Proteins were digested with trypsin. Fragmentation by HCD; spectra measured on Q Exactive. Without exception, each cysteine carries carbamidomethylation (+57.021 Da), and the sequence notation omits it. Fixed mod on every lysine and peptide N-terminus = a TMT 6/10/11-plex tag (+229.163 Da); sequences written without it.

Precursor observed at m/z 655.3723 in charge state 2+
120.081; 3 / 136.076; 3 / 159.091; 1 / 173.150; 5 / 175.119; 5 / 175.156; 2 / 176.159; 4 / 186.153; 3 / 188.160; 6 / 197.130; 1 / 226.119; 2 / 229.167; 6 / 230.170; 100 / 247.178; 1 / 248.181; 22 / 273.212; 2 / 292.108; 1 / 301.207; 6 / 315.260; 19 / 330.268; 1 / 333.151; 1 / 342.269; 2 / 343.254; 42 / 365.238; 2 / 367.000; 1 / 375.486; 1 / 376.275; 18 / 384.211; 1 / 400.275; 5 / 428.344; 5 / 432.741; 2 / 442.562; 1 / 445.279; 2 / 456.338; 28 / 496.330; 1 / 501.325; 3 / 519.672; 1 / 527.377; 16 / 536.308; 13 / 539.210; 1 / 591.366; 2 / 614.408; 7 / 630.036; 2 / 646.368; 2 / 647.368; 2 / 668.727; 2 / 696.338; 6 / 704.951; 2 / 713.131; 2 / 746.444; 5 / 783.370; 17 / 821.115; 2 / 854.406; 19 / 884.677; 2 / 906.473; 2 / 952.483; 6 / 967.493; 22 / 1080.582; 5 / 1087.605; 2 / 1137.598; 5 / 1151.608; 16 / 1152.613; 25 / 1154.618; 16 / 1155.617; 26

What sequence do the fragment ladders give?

A precursor at m/z 655.3723 with charge 2+ means a neutral mass of 1308.730 Da.

y series, read from the C-terminus, starting from water plus a proton (19.018):
y1 376.275: +357.257 = K(+229.16)
y2 536.308: +160.033 = C(+57.02)
y3 696.338: +160.030 = C(+57.02)
y4 783.370: +87.032 = S
y5 854.406: +71.036 = A
y6 967.493: +113.087 = L/I
Gap between the last y ion and the whole peptide (MH+): 342.24 = L/I with the terminal +229.16

b series read N-terminus first; origin at a proton (1.007):
b1 343.254: +342.247 = L/I with the terminal +229.16
b2 456.338: +113.084 = L/I
b3 527.377: +71.039 = A
b4 614.408: +87.031 = S
From the last b ion to the whole peptide (MH+ - H2O): 677.32 = an unread stretch

Sequence matched: LLASCCK (theoretical mass 1308.730 Da). The ladders do not distinguish L from I.

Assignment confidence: 0.99
Annotated peaks: 230.17 cleaved tag; 343.25 b1; 456.34 b2; 967.49 y6; 854.41 y5; 315.26 a1; 376.28 y1; 783.37 y4; 527.38 b3; 536.31 y2; 614.41 b4; 696.34 y3; 428.34 a2; 646.37 p-H2O++